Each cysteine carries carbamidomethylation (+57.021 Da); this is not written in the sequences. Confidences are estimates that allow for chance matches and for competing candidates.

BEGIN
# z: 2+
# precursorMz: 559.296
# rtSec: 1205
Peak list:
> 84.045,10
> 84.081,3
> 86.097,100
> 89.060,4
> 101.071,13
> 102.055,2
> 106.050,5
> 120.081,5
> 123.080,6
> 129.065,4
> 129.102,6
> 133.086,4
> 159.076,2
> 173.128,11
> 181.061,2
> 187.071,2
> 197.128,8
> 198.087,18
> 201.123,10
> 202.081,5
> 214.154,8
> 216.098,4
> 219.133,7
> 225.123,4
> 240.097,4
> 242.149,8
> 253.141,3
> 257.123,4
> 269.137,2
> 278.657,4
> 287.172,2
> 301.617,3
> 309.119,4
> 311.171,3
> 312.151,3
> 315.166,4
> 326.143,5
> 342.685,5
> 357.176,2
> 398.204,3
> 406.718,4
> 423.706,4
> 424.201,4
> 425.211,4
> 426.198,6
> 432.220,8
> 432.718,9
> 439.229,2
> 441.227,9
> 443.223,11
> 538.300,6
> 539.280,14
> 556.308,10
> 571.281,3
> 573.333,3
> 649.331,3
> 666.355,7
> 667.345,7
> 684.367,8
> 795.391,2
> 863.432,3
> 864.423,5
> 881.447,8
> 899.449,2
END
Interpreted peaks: 84.045 Imm-Q-17, 86.097 Imm-L/I, 101.071 a1, 106.050 y1, 198.087 int. QS-18, 201.123 y2-18, 202.081 int. SN, 214.154 a2, 216.098 int. QS, 219.133 y2, 225.123 b2-17, 242.149 b2, 257.123 int. QQ, 311.171 b3-18, 312.151 b3-17, 315.166 int. ISN, 425.211 b4-18, 426.198 b4-17, 443.223 b4, 538.300 b5-18, 539.280 b5-17, 556.308 b5, 666.355 b6-18, 667.345 b6-17, 684.367 b6, 795.391 b7-17, 881.447 b8-18, 899.449 b8
Call: QISNLQQSIS
Confidence: high, 99%
Modified residues: none
Calculated monoisotopic mass: 1116.5775 Da
Matched intensity: 65%
Bond coverage: 6 of 9
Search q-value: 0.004
Protein: Keratin, type II cytoskeletal 1 (KRT1, P04264)
Location: 418-427
Taxon: Homo sapiens
Measured neutral mass: 1116.577 Da
Specificity: one end was not made by the enzyme

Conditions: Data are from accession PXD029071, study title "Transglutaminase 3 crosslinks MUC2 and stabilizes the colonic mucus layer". The sample is from Mus musculus. Experimental condition: strain: C57BL/6N; material: colonic mucus, MUC2 gel band; genotype: wild type. Peptides were generated by digestion with trypsin. Setup: Q Exactive HF, HCD.